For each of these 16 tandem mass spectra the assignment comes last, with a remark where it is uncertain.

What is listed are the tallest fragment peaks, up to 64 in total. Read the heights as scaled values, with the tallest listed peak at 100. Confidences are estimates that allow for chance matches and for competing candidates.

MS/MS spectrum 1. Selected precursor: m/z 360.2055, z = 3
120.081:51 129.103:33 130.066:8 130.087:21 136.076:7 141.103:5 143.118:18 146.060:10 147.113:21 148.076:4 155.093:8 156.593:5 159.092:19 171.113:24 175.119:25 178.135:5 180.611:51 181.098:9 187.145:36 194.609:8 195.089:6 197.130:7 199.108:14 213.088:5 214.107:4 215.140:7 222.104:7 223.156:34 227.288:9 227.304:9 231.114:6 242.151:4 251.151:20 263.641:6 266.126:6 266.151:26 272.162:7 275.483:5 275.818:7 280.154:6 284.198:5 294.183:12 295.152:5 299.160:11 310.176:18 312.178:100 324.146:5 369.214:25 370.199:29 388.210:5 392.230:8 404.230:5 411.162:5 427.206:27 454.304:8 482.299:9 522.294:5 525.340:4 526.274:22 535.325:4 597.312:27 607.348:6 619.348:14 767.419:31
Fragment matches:
mz,ion
175.119,y1 +R
312.178,y2 +H
156.593,y2^2
427.206,y3 +D
214.107,y3^2
526.274,y4 +V
263.641,y4^2
597.312,y5 +A
299.160,y5^2
199.108,b2 +PT
369.214,b4 +IG
482.299,b5 +I
295.152,y2-NH3
181.098,b2-H2O
294.183,b3-H2O
535.325,b6-H2O
171.113,a2
284.198,a3
454.304,a5
242.151,int(GIA)
272.162,int(TIG)
Top candidate: PTIGIAVDHR, probability 0.99
Explained intensity: 37% | Bond coverage: 7 of 9

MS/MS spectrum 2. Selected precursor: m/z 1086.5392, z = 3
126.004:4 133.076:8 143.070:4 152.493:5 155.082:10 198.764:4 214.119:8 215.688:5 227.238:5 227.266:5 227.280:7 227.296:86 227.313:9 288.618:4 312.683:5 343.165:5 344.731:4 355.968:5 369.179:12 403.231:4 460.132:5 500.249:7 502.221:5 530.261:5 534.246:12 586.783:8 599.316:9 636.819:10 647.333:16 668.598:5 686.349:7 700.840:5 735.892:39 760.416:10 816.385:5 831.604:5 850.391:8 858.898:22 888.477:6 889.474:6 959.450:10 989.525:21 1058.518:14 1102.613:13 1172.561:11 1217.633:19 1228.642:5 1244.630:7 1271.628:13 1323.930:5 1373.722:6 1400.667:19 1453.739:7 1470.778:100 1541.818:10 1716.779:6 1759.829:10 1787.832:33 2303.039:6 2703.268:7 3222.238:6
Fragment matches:
mz,ion
534.246,y4
647.333,y5 +L
760.416,y6 +L
888.477,y7 +Q
989.525,y8 +T
1102.613,y9 +L
1217.633,y10 +D
1373.722,y12 +GV
1470.778,y13 +P
735.892,y13^2
1541.818,y14 +A
500.249,b4
599.316,b5 +V
686.349,b6 +S
959.450,b9 +TGD
1058.518,b10 +V
1172.561,b11 +N
586.783,b11^2
1271.628,b12 +V
1400.667,b13 +E
700.840,b13^2
1716.779,b16 +MNA
858.898,b16^2
1787.832,b17 +A
1453.739,y13-NH3
850.391,b16-NH3^2
1759.829,a17
155.082,int(PG)
214.119,int(VN)
343.165,int(NVE)
369.179,int(PGVD)
889.474,y7 iso1
Top candidate: DLRN(deam)VSTGDVNVEMNAAPGVDLTQLLNNMR, probability 0.90
Explained intensity: 67% | Bond coverage: 18 of 29

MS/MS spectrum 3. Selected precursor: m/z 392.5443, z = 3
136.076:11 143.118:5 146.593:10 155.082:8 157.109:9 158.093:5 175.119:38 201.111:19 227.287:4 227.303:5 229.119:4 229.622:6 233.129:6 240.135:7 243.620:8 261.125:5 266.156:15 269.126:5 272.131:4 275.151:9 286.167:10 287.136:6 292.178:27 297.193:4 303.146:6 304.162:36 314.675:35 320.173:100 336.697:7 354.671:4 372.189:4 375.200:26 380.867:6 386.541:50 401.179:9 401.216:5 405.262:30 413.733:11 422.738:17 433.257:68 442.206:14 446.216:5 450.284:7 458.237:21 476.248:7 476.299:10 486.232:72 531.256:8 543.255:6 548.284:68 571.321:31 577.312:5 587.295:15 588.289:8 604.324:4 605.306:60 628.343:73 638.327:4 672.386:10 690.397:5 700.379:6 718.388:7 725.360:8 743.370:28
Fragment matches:
mz,ion
175.119,y1 +R
304.162,y2 +E
375.200,y3 +A
458.237,y4 +T(-h2o)
229.622,y4^2
571.321,y5 +L
286.167,y5^2
628.343,y6 +G
314.675,y6^2
743.370,y7 +D
372.189,y7^2
320.173,b2 +RY
433.257,b3 +L
548.284,b4 +D
605.306,b5 +G
718.388,b6 +L
401.216,b7^2 +T(-h2o)
157.109,y1-H2O
158.093,y1-NH3
287.136,y2-NH3
725.360,y7-H2O
303.146,b2-NH3
531.256,b4-NH3
587.295,b5-H2O
700.379,b6-H2O
292.178,a2
405.262,a3
577.312,a5
690.397,a6
386.541,precursor-H2O^3
155.082,int(T(-h2o)A)
229.119,int(LD)
136.076,immonium Y
Top candidate: RYLDGLT(-h2o)AER, probability 0.90
Explained intensity: 73% | Bond coverage: 8 of 9

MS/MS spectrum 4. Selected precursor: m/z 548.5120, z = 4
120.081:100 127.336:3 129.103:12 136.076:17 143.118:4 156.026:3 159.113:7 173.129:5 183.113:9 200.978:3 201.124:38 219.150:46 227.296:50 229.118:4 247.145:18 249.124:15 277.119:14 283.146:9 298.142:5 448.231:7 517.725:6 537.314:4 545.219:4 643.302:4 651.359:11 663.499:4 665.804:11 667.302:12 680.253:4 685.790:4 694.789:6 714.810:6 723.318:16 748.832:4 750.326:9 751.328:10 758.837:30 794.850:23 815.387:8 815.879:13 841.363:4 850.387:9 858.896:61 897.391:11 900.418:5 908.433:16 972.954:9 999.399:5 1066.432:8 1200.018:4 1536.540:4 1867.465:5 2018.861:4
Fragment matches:
mz,ion
537.314,y4
651.359,y5 +N
665.804,y11^2
723.318,y12^2 +D
758.837,y13^2 +A
815.387,y14^2 +L
858.896,y15^2 +S
908.433,y16^2 +V
972.954,y17^2 +E
247.145,b2 +VF
129.103,y1-H2O
714.810,y12-NH3^2
750.326,y13-NH3^2
850.387,y15-NH3^2
219.150,a2
173.129,int(SL-CO)
183.113,int(SL-H2O)
201.124,int(SL)
229.118,int(EV)
249.124,int(FE-CO)
277.119,int(FE)
120.081,immonium F
136.076,immonium Y
Top candidate: VFEVSLADLQGDEDNAYRK and a sodium ion in place of a proton (+21.982 Da), position not fixed by the fragments, probability 0.90

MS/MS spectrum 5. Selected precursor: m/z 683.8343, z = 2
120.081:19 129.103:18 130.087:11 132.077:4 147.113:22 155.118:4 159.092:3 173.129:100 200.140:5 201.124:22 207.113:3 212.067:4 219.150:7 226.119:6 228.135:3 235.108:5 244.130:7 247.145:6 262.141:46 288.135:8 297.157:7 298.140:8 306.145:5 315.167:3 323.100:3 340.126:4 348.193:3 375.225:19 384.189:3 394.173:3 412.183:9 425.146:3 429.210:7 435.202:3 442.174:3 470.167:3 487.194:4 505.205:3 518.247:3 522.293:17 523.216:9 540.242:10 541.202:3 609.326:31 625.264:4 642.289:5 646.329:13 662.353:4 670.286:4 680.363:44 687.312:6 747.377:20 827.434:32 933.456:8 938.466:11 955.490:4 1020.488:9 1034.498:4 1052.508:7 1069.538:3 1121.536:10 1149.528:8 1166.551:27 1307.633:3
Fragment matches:
mz,ion
147.113,y1 +K
262.141,y2 +D
375.225,y3 +I
522.293,y4 +F
609.326,y5 +S
680.363,y6 +A
827.434,y7 +F
955.490,y8 +Q
1052.508,y9 +N(-nh3)
1166.551,y10 +N
201.124,b2 +SL
315.167,b3 +N
412.183,b4 +N(-nh3)
540.242,b5 +Q
687.312,b6 +F
129.103,y1-H2O
130.087,y1-NH3
244.130,y2-H2O
662.353,y6-H2O
938.466,y8-NH3
1034.498,y9-H2O
518.247,y9-NH3^2
1149.528,y10-NH3
297.157,b3-H2O
298.140,b3-NH3
394.173,b4-H2O
523.216,b5-NH3
670.286,b6-NH3
173.129,a2
384.189,a4
200.140,int(LN-CO)
207.113,int(SF-CO)
212.067,int(NN(-nh3))
228.135,int(LN)
235.108,int(SF)
288.135,int(FAS-H2O)
306.145,int(FAS)
340.126,int(NN(-nh3)Q)
348.193,int(SFI)
487.194,int(NN(-nh3)QF)
120.081,immonium F
Top candidate: SLNN(-nh3)QFASFIDK, probability 0.65

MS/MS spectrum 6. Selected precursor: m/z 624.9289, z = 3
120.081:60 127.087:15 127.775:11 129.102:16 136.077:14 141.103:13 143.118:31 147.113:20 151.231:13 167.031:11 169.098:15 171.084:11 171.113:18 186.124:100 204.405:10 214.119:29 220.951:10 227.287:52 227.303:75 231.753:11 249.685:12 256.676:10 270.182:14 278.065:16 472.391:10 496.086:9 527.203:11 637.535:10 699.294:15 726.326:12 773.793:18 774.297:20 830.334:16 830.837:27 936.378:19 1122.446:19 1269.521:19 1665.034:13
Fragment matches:
mz,ion
147.113,y1 +K
936.378,y8
1122.446,y9 +W
1269.521,y10 +F
699.294,y11^2 +Q
773.793,y12^2 +C(mmts)
830.334,y13^2 +L
214.119,b2 +NV
129.102,y1-H2O
186.124,a2
120.081,immonium F
774.297,y12^2 iso1
830.837,y13^2 iso1
Top candidate: NVLC(mmts)QFWGMDFTTDK + a sodium ion in place of a proton (+21.982 Da) (site open), probability 0.90

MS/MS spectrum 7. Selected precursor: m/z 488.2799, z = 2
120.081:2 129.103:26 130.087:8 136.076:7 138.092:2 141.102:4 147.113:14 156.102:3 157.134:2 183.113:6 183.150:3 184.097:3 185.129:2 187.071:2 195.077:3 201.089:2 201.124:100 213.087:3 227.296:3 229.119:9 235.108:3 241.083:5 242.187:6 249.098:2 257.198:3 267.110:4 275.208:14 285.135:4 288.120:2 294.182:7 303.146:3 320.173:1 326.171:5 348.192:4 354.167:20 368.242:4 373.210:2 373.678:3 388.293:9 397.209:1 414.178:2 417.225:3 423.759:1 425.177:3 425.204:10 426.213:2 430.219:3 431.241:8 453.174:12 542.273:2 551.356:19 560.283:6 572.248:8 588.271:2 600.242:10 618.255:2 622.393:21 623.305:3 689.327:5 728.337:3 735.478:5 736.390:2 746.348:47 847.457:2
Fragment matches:
mz,ion
147.113,y1 +K
275.208,y2 +K
388.293,y3 +L
551.356,y4 +Y
622.393,y5 +A
735.478,y6 +L
368.242,y6^2
423.759,y7^2 +E(-h2o)
241.083,b2 +EE(-h2o)
354.167,b3 +L
425.204,b4 +A
588.271,b5 +Y
129.103,y1-H2O
130.087,y1-NH3
257.198,y2-H2O
213.087,a2
326.171,a3
397.209,a4
348.192,int(LAY)
136.076,immonium Y
Top candidate: EE(-h2o)LAYLKK, probability 0.75; E(-h2o)ELAYLKK, probability 0.10
Localization is not certain.

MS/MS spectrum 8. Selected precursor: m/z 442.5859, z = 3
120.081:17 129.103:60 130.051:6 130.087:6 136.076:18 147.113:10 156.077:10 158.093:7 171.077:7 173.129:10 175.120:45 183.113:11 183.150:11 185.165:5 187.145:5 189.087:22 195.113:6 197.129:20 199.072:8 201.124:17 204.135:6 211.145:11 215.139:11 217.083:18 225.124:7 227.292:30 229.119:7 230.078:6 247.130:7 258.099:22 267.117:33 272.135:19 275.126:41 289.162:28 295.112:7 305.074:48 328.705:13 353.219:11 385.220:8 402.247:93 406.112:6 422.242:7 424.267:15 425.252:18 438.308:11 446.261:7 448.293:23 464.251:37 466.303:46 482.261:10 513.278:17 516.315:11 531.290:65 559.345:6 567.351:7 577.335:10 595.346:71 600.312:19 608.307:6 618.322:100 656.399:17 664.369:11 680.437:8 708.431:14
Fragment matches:
mz,ion
175.120,y1 +R
289.162,y2 +N
402.247,y3 +L
531.290,y4 +E
618.322,y5 +S
225.124,b2 +E(-h2o)I
353.219,b3 +K
466.303,b4 +I
595.346,b5 +E
708.431,b6 +I
158.093,y1-NH3
272.135,y2-NH3
385.220,y3-NH3
513.278,y4-H2O
600.312,y5-H2O
448.293,b4-H2O
577.335,b5-H2O
197.129,a2
438.308,a4
567.351,a5
680.437,a6
173.129,int(IS-CO)
183.113,int(IS-H2O)
189.087,int(SE-CO)
199.072,int(SE-H2O)
201.124,int(IS)
217.083,int(SE)
Top candidate: E(-h2o)IKIEISELNR, probability 0.55; EIKIE(-h2o)ISELNR, probability 0.30
Localization is not certain.

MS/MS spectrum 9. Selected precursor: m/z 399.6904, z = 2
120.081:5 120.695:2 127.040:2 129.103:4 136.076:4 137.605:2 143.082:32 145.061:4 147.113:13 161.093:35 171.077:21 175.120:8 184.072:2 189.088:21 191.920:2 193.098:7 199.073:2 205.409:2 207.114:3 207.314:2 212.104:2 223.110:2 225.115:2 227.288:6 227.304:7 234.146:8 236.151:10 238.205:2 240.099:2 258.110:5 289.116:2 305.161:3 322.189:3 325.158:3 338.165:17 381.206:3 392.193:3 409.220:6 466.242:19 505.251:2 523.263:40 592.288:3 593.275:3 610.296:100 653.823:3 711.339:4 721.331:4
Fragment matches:
mz,ion
175.120,y1 +R
322.189,y2 +F
409.220,y3 +S
466.242,y4 +G
523.263,y5 +G
610.296,y6 +S
711.339,y7 +T
189.088,b2 +ST
305.161,y2-NH3
392.193,y3-NH3
505.251,y5-H2O
592.288,y6-H2O
593.275,y6-NH3
171.077,b2-H2O
258.110,b3-H2O
161.093,a2
145.061,int(SG)
289.116,int(SGGS)
120.081,immonium F
Top candidate: STSGGSFR, probability 0.99
Explained intensity: 65% | Bond coverage: 7 of 7

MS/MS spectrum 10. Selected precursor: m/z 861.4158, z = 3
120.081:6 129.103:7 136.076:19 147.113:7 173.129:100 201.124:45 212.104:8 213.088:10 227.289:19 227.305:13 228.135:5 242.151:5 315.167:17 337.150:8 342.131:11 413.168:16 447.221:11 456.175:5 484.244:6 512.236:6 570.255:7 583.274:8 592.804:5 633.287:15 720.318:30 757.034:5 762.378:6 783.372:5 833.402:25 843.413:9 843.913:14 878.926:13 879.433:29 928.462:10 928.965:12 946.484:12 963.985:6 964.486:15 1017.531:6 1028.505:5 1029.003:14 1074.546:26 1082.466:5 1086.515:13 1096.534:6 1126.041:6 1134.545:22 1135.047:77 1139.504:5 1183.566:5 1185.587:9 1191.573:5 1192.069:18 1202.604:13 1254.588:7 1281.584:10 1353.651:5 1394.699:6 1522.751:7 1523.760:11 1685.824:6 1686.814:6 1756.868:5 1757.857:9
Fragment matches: no ion series assigned
Top candidate: no peptide assigned

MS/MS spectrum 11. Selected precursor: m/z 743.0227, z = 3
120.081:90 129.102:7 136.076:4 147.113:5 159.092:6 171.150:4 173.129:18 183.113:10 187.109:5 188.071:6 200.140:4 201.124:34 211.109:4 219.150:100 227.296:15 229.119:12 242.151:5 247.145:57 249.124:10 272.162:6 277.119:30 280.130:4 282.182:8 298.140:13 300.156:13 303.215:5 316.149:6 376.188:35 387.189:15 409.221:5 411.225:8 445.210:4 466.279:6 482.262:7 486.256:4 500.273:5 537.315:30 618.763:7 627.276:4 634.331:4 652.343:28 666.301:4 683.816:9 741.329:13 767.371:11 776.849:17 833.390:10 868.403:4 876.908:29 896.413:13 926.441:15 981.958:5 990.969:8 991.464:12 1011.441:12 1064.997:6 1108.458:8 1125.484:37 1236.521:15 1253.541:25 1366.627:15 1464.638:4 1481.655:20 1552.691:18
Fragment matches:
mz,ion
147.113,y1 +K
303.215,y2 +R
466.279,y3 +Y
537.315,y4 +A
652.343,y5 +N(deam)
767.371,y6 +D
896.413,y7 +E
1011.441,y8 +D
1125.484,y9 +N
1253.541,y10 +Q
627.276,y10^2
1366.627,y11 +L
683.816,y11^2
1481.655,y12 +D
741.329,y12^2
1552.691,y13 +A
776.849,y13^2
833.390,y14^2 +L
876.908,y15^2 +S
926.441,y16^2 +V
990.969,y17^2 +E
247.145,b2 +VF
376.188,b3 +E
129.102,y1-H2O
1108.458,y9-NH3
1236.521,y10-NH3
618.763,y10-NH3^2
1464.638,y12-NH3
868.403,y15-NH3^2
981.958,y17-H2O^2
219.150,a2
173.129,int(SL-CO)
183.113,int(SL-H2O)
187.109,int(VS)
201.124,int(SL)
211.109,int(EV-H2O)
229.119,int(EV)
242.151,int(LQ)
249.124,int(FE-CO)
272.162,int(SLA)
277.119,int(FE)
298.140,int(EVS-H2O)
300.156,int(LAD)
316.149,int(EVS)
387.189,int(SLAD)
120.081,immonium F
136.076,immonium Y
991.464,y17^2 iso1
Top candidate: VFEVSLADLQNDEDN(deam)AYRK, probability 0.99
Explained intensity: 90% | Bond coverage: 17 of 18

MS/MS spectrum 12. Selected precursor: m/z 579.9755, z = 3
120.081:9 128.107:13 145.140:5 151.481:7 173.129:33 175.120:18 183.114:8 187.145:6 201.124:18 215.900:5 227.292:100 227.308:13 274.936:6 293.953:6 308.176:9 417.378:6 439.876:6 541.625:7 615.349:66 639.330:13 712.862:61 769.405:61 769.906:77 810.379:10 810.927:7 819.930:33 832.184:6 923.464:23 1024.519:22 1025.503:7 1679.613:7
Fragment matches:
mz,ion
175.120,y1 +R
615.349,y5
308.176,y5^2
639.330,y11^2
712.862,y12^2 +F
769.405,y13^2 +L
819.930,y14^2 +T
201.124,b2 +VT
810.927,y14-H2O^2
183.114,b2-H2O
173.129,a2
120.081,immonium F
769.906,y13^2 iso1
Top candidate: VTLFLNLANDPTIER with a sodium ion in place of a proton (+21.982 Da); the site is not settled, probability 0.40

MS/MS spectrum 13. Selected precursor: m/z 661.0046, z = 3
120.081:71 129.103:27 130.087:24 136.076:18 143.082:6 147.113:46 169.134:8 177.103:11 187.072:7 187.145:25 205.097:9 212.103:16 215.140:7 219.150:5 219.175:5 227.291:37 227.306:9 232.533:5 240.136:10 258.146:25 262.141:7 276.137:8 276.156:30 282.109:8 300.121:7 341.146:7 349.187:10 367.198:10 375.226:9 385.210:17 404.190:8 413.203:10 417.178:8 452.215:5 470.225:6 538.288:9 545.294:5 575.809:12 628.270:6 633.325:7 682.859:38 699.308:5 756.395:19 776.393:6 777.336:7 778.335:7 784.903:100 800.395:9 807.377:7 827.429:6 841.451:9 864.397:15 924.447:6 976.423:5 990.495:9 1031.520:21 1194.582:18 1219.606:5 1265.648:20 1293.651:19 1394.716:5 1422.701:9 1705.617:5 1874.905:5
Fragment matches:
mz,ion
147.113,y1 +K
276.156,y2 +E
375.226,y3 +V
538.288,y4 +Y
924.447,y7 +RDD
575.809,y9^2 +LL
1265.648,y10 +D
633.325,y10^2
682.859,y11^2 +V
756.395,y12^2 +F
784.903,y13^2 +G
841.451,y14^2 +L
300.121,b3 +(pyro)-EST
413.203,b4 +L
470.225,b5 +G
129.103,y1-H2O
130.087,y1-NH3
258.146,y2-H2O
776.393,y13-NH3^2
282.109,b3-H2O
452.215,b5-H2O
385.210,a4
177.103,int(GF-CO)
187.145,int(TL-CO)
205.097,int(GF)
215.140,int(TL)
120.081,immonium F
136.076,immonium Y
Top candidate: (pyro)-ESTLGFVDLLRDDYVEK, probability 0.70

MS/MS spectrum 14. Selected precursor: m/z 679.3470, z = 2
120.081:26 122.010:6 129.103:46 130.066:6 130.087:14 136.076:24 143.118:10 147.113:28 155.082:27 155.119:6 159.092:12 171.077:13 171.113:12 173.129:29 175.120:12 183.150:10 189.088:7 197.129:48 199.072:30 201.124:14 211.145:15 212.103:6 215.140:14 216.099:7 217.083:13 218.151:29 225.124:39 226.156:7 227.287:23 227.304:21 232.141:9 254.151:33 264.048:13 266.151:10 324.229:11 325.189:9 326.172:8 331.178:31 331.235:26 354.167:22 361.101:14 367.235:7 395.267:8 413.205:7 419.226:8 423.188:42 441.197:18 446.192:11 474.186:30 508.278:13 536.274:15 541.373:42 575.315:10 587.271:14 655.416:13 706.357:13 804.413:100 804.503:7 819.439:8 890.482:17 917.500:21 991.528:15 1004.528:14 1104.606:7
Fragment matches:
mz,ion
147.113,y1 +K
218.151,y2 +A
331.235,y3 +I
541.373,y5 +PI
655.416,y6 +N
804.413,y7 +C(mmts)
917.500,y8 +I
1004.528,y9 +S
225.124,b2 +E(-h2o)L
354.167,b3 +E
441.197,b4 +S
129.103,y1-H2O
130.087,y1-NH3
201.124,y2-NH3
423.188,b4-H2O
536.274,b5-H2O
197.129,a2
326.172,a3
413.205,a4
183.150,int(PI-CO)
189.088,int(ES-CO)
199.072,int(ES-H2O)
211.145,int(PI)
212.103,int(NP)
217.083,int(ES)
264.048,int(C(mmts)N)
324.229,int(PII)
325.189,int(NPI)
361.101,int(C(mmts)NP)
395.267,int(PIIA)
474.186,int(IC(mmts)NP)
Top candidate: E(-h2o)LESIC(mmts)NPIIAK, probability 0.50; ELE(-h2o)SIC(mmts)NPIIAK, probability 0.35
Localization is not certain.

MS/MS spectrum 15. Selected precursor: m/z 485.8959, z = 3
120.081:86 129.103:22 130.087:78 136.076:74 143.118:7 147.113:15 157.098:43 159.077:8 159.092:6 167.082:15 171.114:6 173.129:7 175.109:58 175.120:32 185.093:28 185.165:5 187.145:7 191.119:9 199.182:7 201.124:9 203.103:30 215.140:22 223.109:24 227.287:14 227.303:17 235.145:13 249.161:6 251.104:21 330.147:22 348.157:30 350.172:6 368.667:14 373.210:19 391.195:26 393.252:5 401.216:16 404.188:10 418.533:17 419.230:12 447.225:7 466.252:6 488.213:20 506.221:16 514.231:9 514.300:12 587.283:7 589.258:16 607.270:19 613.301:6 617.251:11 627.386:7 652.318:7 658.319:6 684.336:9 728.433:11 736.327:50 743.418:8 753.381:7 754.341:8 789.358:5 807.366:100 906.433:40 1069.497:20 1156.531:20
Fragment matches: no ion series assigned
Top candidate: no reliable match

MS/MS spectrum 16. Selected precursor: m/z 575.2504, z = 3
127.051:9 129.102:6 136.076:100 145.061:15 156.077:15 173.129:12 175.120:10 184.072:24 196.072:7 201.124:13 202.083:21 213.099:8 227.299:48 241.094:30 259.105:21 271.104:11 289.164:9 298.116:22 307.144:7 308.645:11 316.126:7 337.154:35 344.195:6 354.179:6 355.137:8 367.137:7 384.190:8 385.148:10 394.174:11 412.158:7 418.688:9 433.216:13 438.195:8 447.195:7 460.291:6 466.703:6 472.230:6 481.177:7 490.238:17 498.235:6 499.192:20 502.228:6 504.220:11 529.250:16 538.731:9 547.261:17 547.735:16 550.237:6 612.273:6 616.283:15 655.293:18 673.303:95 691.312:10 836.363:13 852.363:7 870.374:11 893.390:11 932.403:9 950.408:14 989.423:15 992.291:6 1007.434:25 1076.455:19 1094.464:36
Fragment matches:
mz,ion
175.120,y1 +R
289.164,y3 +GG
433.216,y5 +GS
490.238,y6 +G
547.261,y7 +G
616.283,y8 +S(-h2o)
308.645,y8^2
673.303,y9 +G
337.154,y9^2
836.363,y10 +Y
418.688,y10^2
893.390,y11 +G
447.195,y11^2
950.408,y12 +G
1007.434,y13 +G
504.220,y13^2
1094.464,y14 +S
547.735,y14^2
202.083,b3 +GGS
259.105,b4 +G
316.126,b5 +G
472.230,y6-H2O
529.250,y7-H2O
655.293,y9-H2O
438.195,y11-H2O^2
932.403,y12-H2O
466.703,y12-H2O^2
989.423,y13-H2O
1076.455,y14-H2O
538.731,y14-H2O^2
184.072,b3-H2O
241.094,b4-H2O
298.116,b5-H2O
355.137,b6-H2O
412.158,b7-H2O
499.192,b8-H2O
612.273,b9-H2O
870.374,b13-H2O
127.051,int(GS(-h2o))
145.061,int(GS)
173.129,int(SI-CO)
201.124,int(SI)
136.076,immonium Y
Top candidate: GGSGGGGSISGGGYGS(-h2o)GGGSGGR, probability 0.90
Explained intensity: 80% | Bond coverage: 15 of 22

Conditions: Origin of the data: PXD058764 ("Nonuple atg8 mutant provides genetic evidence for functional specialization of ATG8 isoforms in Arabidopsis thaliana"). Taxonomy: Arabidopsis thaliana. The study tests whether the nine ATG8 isoforms of Arabidopsis thaliana have specialised functions, using a nonuple atg8 mutant complemented with single isoforms. Proximity labelling proteomics (TurboID fused to ATG8A or ATG8H, with TurboID alone as control) in seedlings under nitrogen starvation or control medium identifies isoform-specific interactors. Sample conditions: strain: Col-0; material: seedlings, 7-day-old; extract: streptavidin pull-down of biotinylated proteins, on-bead trypsin digest. The sample was digested using trypsin. Fragmentation by HCD; spectra measured on Orbitrap Exploris 480.